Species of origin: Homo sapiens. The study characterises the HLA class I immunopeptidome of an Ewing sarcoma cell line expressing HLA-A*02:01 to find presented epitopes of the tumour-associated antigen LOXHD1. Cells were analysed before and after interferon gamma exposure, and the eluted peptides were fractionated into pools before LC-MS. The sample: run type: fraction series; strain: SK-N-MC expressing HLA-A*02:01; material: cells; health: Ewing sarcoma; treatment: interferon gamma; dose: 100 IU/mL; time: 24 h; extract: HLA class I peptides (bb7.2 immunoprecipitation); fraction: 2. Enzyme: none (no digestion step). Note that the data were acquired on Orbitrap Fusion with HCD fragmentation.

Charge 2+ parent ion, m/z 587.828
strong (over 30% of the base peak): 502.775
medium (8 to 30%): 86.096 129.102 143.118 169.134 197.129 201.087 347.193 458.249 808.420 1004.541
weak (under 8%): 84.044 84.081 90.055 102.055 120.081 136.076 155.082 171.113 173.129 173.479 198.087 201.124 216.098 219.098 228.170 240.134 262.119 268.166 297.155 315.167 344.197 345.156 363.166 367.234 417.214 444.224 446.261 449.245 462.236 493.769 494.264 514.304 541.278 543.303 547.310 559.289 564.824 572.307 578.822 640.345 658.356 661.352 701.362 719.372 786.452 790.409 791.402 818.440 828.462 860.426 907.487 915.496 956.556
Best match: GLPVFNTVKEA [99%]
Chemical formula: C54H87N13O16
Calculated monoisotopic mass: 1173.6394 Da
Intensity explained: 84%
From protein: Succinate--CoA ligase [ADP/GDP-forming] subunit alpha, mitochondrial (SUCLG1, P53597)
Residues: 97-107
Organism: Homo sapiens
Measured neutral mass: 1173.641 Da
Fragment annotation: 84.04 (E-H2O immonium), 84.08 (K-NH3 immonium), 86.10 (L/I immonium), 90.06 (y1), 102.06 (E immonium), 120.08 (F immonium), 143.12 (a2), 169.13 (PV-CO internal), 171.11 (b2), 173.13 (TV-CO internal), 197.13 (PV internal), 198.09 (NT-H2O internal), 201.09 (y2-H2O), 201.12 (TV internal), 216.10 (NT internal), 219.10 (y2), 228.17 (VK internal), 262.12 (FN internal), 268.17 (b3), 297.16 (NTV-H2O internal), 315.17 (NTV internal), 344.20 (PVF internal), 345.16 (FNT-H2O internal), 347.19 (y3), 363.17 (FNT internal), 367.23 (b4), 446.26 (y4), 462.24 (VFNT internal), 493.77 (y9-H2O++), 494.26 (y9-NH3++), 502.78 (y9++), 514.30 (b5), 543.30 (b10++), 547.31 (y5), 559.29 (PVFNT internal), 578.82 (p-H2O++), 658.36 (PVFNTV internal), 661.35 (y6), 790.41 (y7-H2O), 808.42 (y7), 828.46 (b8), 907.49 (y8), 956.56 (b9), 1004.54 (y9)